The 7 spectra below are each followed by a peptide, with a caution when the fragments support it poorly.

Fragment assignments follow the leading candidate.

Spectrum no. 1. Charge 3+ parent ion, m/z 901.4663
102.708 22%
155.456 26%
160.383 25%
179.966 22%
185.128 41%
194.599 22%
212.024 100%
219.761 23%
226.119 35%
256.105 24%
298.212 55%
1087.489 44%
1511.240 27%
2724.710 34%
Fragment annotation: 1087.489: y8, 185.128: b2 +LA, 298.212: b3 +I
Putative peptide: LAILPQSPQAPEGLTVEELC[+71.0371]YFGR
ID confidence: 60%
Competing matches: anything else (confidence 40%)

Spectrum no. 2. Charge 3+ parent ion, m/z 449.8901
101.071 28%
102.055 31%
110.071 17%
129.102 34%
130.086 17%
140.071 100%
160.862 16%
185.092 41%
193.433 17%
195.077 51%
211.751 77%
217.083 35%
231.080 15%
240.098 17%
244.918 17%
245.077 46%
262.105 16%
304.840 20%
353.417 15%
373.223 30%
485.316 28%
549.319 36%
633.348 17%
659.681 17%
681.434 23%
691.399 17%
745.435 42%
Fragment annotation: 549.319: y4, 745.435: y6 +PV, 373.223: y6++, 129.102: y1-H2O, 130.086: y1-NH3, 485.316: y4-CH4SO, 102.055: a1, 101.071: Q immonium
Putative peptide: ETDEQPVVM(+15.99)RK
ID confidence: 60%
Competing matches: anything else (confidence 40%)

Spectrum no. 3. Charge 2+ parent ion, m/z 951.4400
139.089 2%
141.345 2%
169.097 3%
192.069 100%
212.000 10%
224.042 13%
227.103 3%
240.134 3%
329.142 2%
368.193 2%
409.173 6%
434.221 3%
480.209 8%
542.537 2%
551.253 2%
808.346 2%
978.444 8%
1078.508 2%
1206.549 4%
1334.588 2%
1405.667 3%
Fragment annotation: 434.221: y4, 978.444: y9, 1206.549: y11 +EV, 1334.588: y12 +Q, 1405.667: y13 +A, 329.142: b3 +QAE, 409.173: b4-NH3, 480.209: b5-NH3, 551.253: b6-NH3, 808.346: b8-NH3, 240.134: PAA internal, 368.193: PAAQ internal
Putative peptide: QAEPAAQEVSEEAQSEAK
ID confidence: 90%
Molecular formula: C77H124N22O34
Explained intensity: 25%
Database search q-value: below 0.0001
Protein match: Dihydrolipoyllysine-residue succinyltransferase component of 2-oxoglutarate dehydrogenase complex (odhB, P16263)
Protein positions: 102-119

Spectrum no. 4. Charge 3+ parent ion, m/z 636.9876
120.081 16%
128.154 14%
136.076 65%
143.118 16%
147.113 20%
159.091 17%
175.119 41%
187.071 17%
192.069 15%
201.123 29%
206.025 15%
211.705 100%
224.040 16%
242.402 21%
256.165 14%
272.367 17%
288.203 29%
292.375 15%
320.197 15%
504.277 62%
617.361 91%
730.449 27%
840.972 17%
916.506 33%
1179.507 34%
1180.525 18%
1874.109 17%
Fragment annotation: 175.119: y1 +R, 288.203: y2 +L, 504.277: y4 +SE, 617.361: y5 +L, 730.449: y6 +I, 916.506: y8 +AD, 1179.507: b10, 187.071: GE internal, 201.123: LS internal, 136.076: Y immonium
Putative peptide: MYRENIGEADILSELR
ID confidence: 90%
Molecular formula: C81H133N23O28S
Explained intensity: 54%
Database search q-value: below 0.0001
Protein match: Sulfite reductase [NADPH] hemoprotein beta-component (cysI, O32213)
Protein positions: 519-534

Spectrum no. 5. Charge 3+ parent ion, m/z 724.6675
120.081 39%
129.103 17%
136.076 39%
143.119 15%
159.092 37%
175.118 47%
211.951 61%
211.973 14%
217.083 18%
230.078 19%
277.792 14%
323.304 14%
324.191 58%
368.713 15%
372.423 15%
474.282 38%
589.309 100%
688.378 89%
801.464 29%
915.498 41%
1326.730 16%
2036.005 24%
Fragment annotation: 175.118: y1 +R, 474.282: y3 +WL, 589.309: y4 +D, 688.378: y5 +V, 801.464: y6 +L, 915.498: y7 +N, 230.078: b2 +DN, 217.083: SE internal, 120.081: F immonium, 136.076: Y immonium, 159.092: W immonium
Putative peptide: DNSEYFEGSDLNLVDWLR
ID confidence: 90%
Molecular formula: C96H138N24O34
Explained intensity: 65%
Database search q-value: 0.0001
Protein match: Uncharacterized ABC transporter ATP-binding protein YkpA (ykpA, O31716)
Protein positions: 390-407

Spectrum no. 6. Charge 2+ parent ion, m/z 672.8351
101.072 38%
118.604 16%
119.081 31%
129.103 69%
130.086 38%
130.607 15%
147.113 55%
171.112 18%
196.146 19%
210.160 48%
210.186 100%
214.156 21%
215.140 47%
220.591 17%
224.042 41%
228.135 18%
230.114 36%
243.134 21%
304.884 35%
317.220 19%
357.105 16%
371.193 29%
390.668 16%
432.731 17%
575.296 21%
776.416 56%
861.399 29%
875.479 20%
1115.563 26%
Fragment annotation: 147.113: y1 +K, 317.220: y3 +GI, 861.399: y8, 243.134: b2 +LE, 371.193: b3 +Q, 129.103: y1-H2O, 130.086: y1-NH3, 215.140: a2, 101.072: Q immonium
Putative peptide: LEQLNGDEEGIK
ID confidence: 99%
Molecular formula: C56H93N15O23
Explained intensity: 37%
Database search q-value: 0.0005
Protein match: Ferredoxin--NADP reductase 1 (ycgT, O31475)
Protein positions: 213-224

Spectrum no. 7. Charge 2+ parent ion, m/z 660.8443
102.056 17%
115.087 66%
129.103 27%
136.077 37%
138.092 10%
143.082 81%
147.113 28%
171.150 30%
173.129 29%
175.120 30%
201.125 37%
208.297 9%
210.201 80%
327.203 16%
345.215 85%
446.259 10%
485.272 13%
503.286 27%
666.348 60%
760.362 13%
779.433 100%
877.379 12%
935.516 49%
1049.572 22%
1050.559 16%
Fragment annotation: 147.113: y1 +K, 345.215: y3 +PT, 446.259: y4 +T, 503.286: y5 +G, 666.348: y6 +Y, 779.433: y7 +L, 935.516: y9 +GV, 1049.572: y10 +N, 143.082: b2 +AA, 129.103: y1-H2O, 327.203: y3-H2O, 485.272: y5-H2O, 115.087: a2, 102.056: E immonium, 136.077: Y immonium
Putative peptide: AAENGVLYGTPTK
ID confidence: 99%
Molecular formula: C58H93N15O20
Explained intensity: 70%
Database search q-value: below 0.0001
Protein match: Glutamate-1-semialdehyde 2,1-aminomutase 2 (gsaB, P71084)
Protein positions: 80-92

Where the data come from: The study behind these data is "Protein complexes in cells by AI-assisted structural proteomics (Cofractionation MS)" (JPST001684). This sample is of Bacillus subtilis subsp. subtilis str. 168 origin. Enzymatic digestion was performed using trypsin. The mass spectrometer used for acquisition was Q Exactive.